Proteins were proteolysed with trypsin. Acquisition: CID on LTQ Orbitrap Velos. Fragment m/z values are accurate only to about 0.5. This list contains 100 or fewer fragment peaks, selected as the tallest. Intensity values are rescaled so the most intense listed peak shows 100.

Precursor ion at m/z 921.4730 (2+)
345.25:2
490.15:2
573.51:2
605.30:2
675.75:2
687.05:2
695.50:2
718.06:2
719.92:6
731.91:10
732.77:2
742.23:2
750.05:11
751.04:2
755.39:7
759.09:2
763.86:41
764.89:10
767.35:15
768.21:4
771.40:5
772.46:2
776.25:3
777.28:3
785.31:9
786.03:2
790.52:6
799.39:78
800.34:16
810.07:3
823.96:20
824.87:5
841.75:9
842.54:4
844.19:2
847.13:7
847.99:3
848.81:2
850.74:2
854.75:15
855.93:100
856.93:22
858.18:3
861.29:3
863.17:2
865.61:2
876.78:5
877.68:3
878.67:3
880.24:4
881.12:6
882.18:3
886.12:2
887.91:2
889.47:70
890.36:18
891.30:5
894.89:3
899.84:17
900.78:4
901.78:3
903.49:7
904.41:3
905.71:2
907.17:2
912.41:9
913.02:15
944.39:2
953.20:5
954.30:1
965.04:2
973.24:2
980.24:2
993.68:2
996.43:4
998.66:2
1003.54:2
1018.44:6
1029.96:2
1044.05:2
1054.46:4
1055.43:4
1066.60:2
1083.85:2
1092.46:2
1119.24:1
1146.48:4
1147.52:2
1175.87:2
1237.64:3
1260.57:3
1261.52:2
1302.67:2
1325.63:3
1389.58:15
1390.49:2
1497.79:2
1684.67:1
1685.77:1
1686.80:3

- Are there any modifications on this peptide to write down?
  Yes. What should be reported: a TMT 6/10/11-plex tag on the N-terminus and oxidation on M3.

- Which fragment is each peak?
  1237.64 -> y11+ | 605.30 -> b3+ | 776.25 -> b5+ | 889.47 -> b6+ | 1018.44 -> b7+ | 1146.48 -> b8+ | 1260.57 -> b9+ | 1389.58 -> b10+ | 763.86 -> b11++ | 799.39 -> b12++ | 855.93 -> b13++ | 861.29 -> a6+ | 912.41 -> prec-H2O++ | 890.36 -> b6+ 13C | 1147.52 -> b8+ 13C | 1261.52 -> b9+ 13C | 1390.49 -> b10+ 13C

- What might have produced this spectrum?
  [TMT6plex]-DLM[Oxidation]GNIEQNEHAII
How sure: confident, 99%

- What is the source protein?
  Macrophage mannose receptor 1 (Mrc1, Q61830), residues 1443 to 1456.